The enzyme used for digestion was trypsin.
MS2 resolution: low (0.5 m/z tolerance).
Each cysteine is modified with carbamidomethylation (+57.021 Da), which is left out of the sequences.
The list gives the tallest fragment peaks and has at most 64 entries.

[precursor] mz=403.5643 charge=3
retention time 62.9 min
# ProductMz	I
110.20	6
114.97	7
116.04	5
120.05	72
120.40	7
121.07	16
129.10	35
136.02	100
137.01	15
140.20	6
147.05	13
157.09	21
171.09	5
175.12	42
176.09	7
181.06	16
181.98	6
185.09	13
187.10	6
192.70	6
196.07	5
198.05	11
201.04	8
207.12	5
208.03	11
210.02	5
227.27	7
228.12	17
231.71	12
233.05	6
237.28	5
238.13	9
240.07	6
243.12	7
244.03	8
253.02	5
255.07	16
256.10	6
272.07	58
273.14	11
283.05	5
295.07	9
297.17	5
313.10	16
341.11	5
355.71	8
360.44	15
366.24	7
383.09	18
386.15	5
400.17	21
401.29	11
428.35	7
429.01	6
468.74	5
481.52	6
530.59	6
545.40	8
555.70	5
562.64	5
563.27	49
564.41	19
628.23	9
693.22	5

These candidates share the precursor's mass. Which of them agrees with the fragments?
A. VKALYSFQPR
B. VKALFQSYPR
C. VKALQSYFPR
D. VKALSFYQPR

The answer is D. A count of matched b and y ions gives 9 for A, 7 for B, 8 for C and 11 for D.

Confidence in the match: high
Annotated peaks: 120.05 imm F, 136.02 imm Y, 157.09 y1-H2O, 175.12 y1, 228.12 b2, 255.07 y2-NH3, 272.07 y2, 355.71 y5++, 400.17 y3, 563.27 y4, 564.41 y4 isotope